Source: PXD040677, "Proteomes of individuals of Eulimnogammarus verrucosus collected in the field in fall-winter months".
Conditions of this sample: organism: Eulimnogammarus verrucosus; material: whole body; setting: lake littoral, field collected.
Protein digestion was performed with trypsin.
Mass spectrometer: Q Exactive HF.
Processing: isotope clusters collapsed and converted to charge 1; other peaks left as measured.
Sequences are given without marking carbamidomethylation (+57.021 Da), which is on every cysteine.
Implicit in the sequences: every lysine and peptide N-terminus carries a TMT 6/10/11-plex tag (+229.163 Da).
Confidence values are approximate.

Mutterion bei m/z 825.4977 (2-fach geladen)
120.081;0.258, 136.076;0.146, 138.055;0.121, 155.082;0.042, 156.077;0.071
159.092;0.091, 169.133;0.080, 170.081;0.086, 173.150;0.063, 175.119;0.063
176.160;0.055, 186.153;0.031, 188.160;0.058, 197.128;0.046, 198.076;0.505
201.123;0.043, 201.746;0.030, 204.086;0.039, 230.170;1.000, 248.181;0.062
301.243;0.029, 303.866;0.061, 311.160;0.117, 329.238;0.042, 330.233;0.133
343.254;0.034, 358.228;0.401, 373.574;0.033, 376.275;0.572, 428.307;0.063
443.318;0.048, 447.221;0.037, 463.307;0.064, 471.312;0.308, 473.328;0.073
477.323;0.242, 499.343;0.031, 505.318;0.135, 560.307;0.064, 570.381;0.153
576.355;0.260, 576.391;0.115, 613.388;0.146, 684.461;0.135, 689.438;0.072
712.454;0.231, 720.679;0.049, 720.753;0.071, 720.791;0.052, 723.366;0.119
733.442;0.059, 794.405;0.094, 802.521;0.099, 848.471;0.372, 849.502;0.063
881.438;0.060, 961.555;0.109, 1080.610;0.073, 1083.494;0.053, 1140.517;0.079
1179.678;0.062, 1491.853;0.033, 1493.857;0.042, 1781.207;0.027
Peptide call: QLVYDLIAEK
Match confidence: 0.99
PTMs: only the fixed ones | Elemental formula: C71[13C]8H130N14[15N]2O21 | Calculated monoisotopic mass: 1648.9806 Da | Precursor mass error: +0.2 ppm | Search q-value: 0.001 | Stretches of unproven order: none
Ion assignments: 136.076 = imm Y; 230.170 = intact tag; 330.233 = a1; 358.228 = b1; 376.275 = y1; 443.318 = a2; 471.312 = b2; 505.318 = y2; 570.381 = b3; 576.355 = y3; 689.438 = y4; 733.442 = b4; 802.521 = y5; 848.471 = b5; 961.555 = b6; 1080.610 = y7; 1179.678 = y8